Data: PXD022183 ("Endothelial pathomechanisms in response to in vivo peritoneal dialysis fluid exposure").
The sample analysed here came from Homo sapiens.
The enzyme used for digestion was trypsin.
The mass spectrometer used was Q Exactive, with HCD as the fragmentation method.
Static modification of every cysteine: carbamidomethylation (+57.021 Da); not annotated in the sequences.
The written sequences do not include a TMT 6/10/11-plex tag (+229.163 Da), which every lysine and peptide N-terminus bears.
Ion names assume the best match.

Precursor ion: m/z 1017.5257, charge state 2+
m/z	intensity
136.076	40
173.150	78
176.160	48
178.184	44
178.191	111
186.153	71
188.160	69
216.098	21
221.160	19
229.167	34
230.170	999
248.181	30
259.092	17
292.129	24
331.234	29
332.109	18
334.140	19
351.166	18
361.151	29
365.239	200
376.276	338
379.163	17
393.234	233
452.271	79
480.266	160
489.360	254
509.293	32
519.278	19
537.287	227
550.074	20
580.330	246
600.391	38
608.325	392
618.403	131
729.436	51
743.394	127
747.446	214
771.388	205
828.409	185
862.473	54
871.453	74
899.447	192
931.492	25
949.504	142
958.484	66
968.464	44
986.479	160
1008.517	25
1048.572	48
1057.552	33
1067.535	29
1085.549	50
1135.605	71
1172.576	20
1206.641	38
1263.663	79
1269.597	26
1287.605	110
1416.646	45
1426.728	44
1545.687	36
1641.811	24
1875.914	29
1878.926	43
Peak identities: y1 +K 376.276; y2 +L 489.360; y3 +E 618.403; y4 +E 747.446; y5 +D 862.473; y6 +S 949.504; y7 +V 1048.572; y8 +S 1135.605; y9 +A 1206.641; y10 +G 1263.663; y11 +Y 1426.728; y14 +SGA 1641.811; b1 +Y 393.234; b2 +S 480.266; b3 +G 537.287; b4 +A 608.325; b5 +Y 771.388; b6 +G 828.409; b7 +A 899.447; b8 +S 986.479; b9 +V 1085.549; b10 +S 1172.576; b11 +D 1287.605; b12 +E 1416.646; b13 +E 1545.687; y3-H2O 600.391; y4-H2O 729.436; y6-H2O 931.492; b3-H2O 519.278; b8-H2O 968.464; b9-H2O 1067.535; b11-H2O 1269.597; a1 365.239; a2 452.271; a3 509.293; a4 580.330; a5 743.394; a7 871.453; a8 958.484; a9 1057.552; precursor-H2O^2 1008.517; int(SGA) 216.098; int(EE) 259.092; int(GAY) 292.129; int(SDE) 332.109; int(SGAY) 379.163; imm Y 136.076; whole tag 230.170
Putative peptide: YSGAYGASVSDEELK (99%)
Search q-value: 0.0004
From protein: MICOS complex subunit MIC19 (CHCHD3, Q9NX63)
Species: Homo sapiens
Residues the ladder does not order: none